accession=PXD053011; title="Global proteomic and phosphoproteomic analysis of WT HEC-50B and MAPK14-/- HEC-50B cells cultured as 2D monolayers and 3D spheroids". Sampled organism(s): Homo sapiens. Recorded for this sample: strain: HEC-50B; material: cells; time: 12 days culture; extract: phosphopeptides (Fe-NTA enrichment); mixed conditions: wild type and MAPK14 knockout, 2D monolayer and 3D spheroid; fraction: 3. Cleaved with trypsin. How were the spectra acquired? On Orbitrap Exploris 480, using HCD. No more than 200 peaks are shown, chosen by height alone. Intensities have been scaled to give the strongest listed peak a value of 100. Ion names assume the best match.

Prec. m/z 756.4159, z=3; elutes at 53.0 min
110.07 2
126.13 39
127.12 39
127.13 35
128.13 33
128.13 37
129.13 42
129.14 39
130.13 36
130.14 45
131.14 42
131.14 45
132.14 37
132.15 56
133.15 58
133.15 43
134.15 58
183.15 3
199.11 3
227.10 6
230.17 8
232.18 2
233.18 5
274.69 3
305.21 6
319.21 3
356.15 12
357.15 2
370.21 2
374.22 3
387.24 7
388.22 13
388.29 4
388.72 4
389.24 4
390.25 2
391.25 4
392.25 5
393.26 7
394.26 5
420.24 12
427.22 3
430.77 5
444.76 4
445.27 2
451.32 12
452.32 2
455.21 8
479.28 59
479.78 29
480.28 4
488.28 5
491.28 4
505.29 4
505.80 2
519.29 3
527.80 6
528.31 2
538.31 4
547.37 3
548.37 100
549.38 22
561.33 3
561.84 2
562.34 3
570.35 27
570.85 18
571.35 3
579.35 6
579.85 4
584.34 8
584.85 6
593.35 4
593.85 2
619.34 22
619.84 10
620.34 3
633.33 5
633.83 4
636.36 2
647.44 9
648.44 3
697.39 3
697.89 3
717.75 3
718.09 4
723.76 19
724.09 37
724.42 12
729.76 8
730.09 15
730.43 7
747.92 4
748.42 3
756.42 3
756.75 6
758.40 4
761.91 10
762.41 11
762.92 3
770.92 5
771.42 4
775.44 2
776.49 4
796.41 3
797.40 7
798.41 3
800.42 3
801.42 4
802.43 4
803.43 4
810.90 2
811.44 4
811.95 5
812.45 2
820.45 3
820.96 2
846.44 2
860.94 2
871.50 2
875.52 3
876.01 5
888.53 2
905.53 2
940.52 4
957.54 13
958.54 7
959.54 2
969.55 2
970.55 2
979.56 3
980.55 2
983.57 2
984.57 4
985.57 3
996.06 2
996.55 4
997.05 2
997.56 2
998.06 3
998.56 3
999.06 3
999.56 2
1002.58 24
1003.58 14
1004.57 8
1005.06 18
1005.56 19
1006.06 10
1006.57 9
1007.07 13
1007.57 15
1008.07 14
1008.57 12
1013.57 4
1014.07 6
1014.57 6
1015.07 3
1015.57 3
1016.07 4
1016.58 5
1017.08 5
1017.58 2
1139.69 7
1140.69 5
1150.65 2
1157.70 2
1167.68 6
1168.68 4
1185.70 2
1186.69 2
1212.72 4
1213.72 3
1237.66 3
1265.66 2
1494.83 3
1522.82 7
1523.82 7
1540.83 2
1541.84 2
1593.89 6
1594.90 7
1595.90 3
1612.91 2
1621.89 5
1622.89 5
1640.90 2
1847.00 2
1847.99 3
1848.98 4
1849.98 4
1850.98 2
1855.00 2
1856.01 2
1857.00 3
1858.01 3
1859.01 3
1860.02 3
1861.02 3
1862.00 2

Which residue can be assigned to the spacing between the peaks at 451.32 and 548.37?
The gap equals 97.05 and corresponds to proline (P), which has a residue mass of 97.05.

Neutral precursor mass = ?
M = (m/z − 1.00728) × 3 = 2266.226 Da.

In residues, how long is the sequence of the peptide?
A total of 14 residues.

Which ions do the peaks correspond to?
ion	m/z
y1+	451.32
y2+	548.37
y2++	274.69
y3+	647.44
y4+	776.49
y5+	905.53
y6+	1002.58
y8+	1212.72
y13+	1847.99
b1+	420.24
b2+	491.28
b3+	619.34
b4+	775.44
b4++	388.22
b5+	888.53
b5++	444.76
b8+	1265.66
b8++	633.33
b11++	810.90
y6-H2O+	984.57
y13-H3PO4++	875.52
b5-NH3+	871.50
b6-H3PO4+	957.54
b6-H3PO4++	479.28
b7-H3PO4++	527.80
b8-H3PO4+	1167.68
b8-H3PO4++	584.34
b10-H3PO4++	697.39
b11-H3PO4+	1522.82
b11-H3PO4++	761.91
b12-H3PO4+	1621.89
b12-H3PO4++	811.44
a8+	1237.66
p-H3PO4+++	723.76
p+++	756.42
internal PE-CO	199.11
internal PE	227.10
internal PEE	356.15
internal PEEV	455.21
whole tag	305.21
tag reporter	126.13
tag reporter	127.12
tag reporter	127.13
tag reporter	128.13
tag reporter	128.13
tag reporter	129.13
tag reporter	129.14
tag reporter	130.13
tag reporter	130.14
tag reporter	131.14
tag reporter	131.14
tag reporter	132.14
tag reporter	132.15
tag reporter	133.15
tag reporter	133.15
tag reporter	134.15
internal PEE 13C	357.15
b4++ 13C	388.72
b5++ 13C	445.27
y1+ 13C	452.32
b6-H3PO4++ 13C	479.78
b6-H3PO4++ 13C2	480.28
b7-H3PO4++ 13C	528.31
y2+ 13C	549.38
b8-H3PO4++ 13C	584.85
b3+ 13C	620.34
b8++ 13C	633.83
y3+ 13C	648.44
b10-H3PO4++ 13C	697.89
p-H3PO4+++ 13C	724.09
p-H3PO4+++ 13C2	724.42
p+++ 13C	756.75
b11-H3PO4++ 13C	762.41
b11-H3PO4++ 13C2	762.92
b12-H3PO4++ 13C	811.95
b12-H3PO4++ 13C2	812.45
y13-H3PO4++ 13C	876.01
b6-H3PO4+ 13C	958.54
b6-H3PO4+ 13C2	959.54
y6-H2O+ 13C	985.57
y6+ 13C	1003.58
b8-H3PO4+ 13C	1168.68
y8+ 13C	1213.72
b11-H3PO4+ 13C	1523.82
b12-H3PO4+ 13C	1622.89
y13+ 13C	1848.98
y13+ 13C2	1849.98
y13+ 13C3	1850.98

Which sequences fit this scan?
(+304.21)-DAQRLS(+79.97)PIPEEVPK(+304.21)
Match confidence: very strong, 99%